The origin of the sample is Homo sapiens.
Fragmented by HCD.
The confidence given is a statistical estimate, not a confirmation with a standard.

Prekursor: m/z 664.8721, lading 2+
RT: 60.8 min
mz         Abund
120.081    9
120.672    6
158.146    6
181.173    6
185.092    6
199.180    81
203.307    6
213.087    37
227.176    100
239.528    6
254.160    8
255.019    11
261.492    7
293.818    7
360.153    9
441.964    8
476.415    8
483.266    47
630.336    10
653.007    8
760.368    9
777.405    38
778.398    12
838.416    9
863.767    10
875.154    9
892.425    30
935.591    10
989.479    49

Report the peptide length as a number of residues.
It contains 11 residues.

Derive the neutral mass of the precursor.
1327.730 Da = 2 × (m/z − 1.00728).

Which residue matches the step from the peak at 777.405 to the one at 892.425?
The spacing comes out at 115.020. That corresponds to aspartate (D), residue mass 115.027.

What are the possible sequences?
LLLPDFFPRPN (0.99)

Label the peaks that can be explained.
Imm-F (120.081) | a2 (199.180) | y2-NH3 (213.087) | b2 (227.176) | internal PR (254.160) | internal PDF (360.153) | y4 (483.266) | y5 (630.336) | y6-NH3 (760.368) | y6 (777.405) | y7 (892.425) | y8 (989.479)

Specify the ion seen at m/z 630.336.
Ion: y5. m/z: 630.336. Corresponds to the last 5 residues (FPRPN), charge 1+.

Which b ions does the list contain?
b2.

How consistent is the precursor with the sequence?
m/z (calc) = 664.8717; error = +0.6 ppm.

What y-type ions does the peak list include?
y4, y5, y6, y7 and y8.